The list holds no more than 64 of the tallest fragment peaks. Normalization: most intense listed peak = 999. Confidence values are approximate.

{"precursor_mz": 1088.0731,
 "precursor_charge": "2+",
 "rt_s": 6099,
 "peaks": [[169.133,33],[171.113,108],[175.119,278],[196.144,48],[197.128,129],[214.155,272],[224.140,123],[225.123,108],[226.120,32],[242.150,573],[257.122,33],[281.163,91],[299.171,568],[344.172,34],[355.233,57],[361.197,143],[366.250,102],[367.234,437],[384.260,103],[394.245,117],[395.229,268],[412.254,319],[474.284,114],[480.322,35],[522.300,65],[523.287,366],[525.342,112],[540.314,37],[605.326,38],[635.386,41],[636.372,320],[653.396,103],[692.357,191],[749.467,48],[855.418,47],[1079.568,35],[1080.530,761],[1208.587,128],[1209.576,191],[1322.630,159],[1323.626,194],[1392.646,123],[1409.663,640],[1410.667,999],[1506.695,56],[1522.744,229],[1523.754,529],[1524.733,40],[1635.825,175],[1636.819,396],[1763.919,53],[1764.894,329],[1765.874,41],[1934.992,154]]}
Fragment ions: y11+ 13C 1410.667; y8+ 1080.530; y11+ 1409.663; b2+ 242.150; b3+ 299.171; b5-NH3+ 523.287; b6-NH3+ 636.372; b4+ 412.254; y1+ 175.119; a2+ 214.155; b4-NH3+ 395.229; y12+ 1522.744; y10+ 13C 1323.626; y5+ 692.357; y13+ 1635.825; y10+ 1322.630; y2+ 361.197; y9+ 1208.587; y11-NH3+ 1392.646; b2-H2O+ 224.140; b4-H2O+ 394.245; y3+ 474.284; int(LG) 171.113; b2-NH3+ 225.123; a4+ 384.260; b6+ 653.396; b3-H2O+ 281.163; b5-H2O+ 522.300; int(IQL) 355.233; y6+ 855.418; b6-H2O+ 635.386; y4+ 605.326; b5+ 540.314; prec-NH3++ 1079.568; y2-NH3+ 344.172; int(QP) 226.120
Best match: QLGIQLISNQPQYSMLWR, confident
Precursor mass error: +0.5 ppm
Explained intensity: 74%
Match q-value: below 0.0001
Order not fixed by the main ion series: Q1-L2, P11-Q12

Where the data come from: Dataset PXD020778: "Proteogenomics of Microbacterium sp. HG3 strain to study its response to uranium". Sample origin: Microbacterium sp. The study examines the proteome of Microbacterium sp. HG3 exposed to 10 µM uranyl nitrate compared with unexposed control cultures. Samples were taken 30 min, 4 h and 24 h after exposure, and spectra were searched against a protein database derived from the strain's complete genome. Sample conditions: strain: HG3. Digest: trypsin. Spectrometer: Q Exactive HF.